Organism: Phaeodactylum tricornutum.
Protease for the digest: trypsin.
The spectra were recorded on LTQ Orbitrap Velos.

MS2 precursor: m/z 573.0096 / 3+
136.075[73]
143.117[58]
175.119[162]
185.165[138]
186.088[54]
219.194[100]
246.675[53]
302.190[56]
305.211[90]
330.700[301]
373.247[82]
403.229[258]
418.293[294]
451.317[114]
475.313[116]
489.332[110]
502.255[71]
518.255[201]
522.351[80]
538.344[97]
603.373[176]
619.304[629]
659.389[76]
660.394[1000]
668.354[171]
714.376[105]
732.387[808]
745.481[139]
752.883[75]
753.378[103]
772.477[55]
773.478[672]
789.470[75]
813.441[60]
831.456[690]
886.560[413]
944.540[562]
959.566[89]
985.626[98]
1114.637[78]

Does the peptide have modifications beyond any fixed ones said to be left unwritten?
Yes, report an iTRAQ 8-plex tag on the N-terminus.

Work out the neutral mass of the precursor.
That works out to 1716.007 Da: (m/z − 1.00728) × 3.

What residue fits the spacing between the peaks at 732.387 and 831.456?
gap=99.069; residue=valine (V); residue mass=99.068

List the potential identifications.
[iTRAQ8plex]-LGQGILVLTDVER, very strong

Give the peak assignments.
660.394: b(4)
732.387: y(6)
831.456: y(7)
773.478: b(5)
619.304: y(5)
944.540: y(8)
886.560: b(6)
418.293: b(1)
403.229: y(3)
518.255: y(4)
603.373: b(3)
175.119: y(1)
745.481: a(5)
475.313: b(2)
714.376: y(6)-H2O
985.626: b(7)
305.211: tag ion
1114.637: y(10)
813.441: y(7)-H2O
186.088: GQ internal

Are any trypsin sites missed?
No missed sites.

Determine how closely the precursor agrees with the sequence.
Against the calculated m/z of 573.0102, the error is -1.1 ppm.

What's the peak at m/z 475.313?
For m/z 475.313, the assignment is b(2): the first 2 residues (LG), charge 1+.

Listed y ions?
y1, y3, y4, y5, y6, y7, y8 and y10.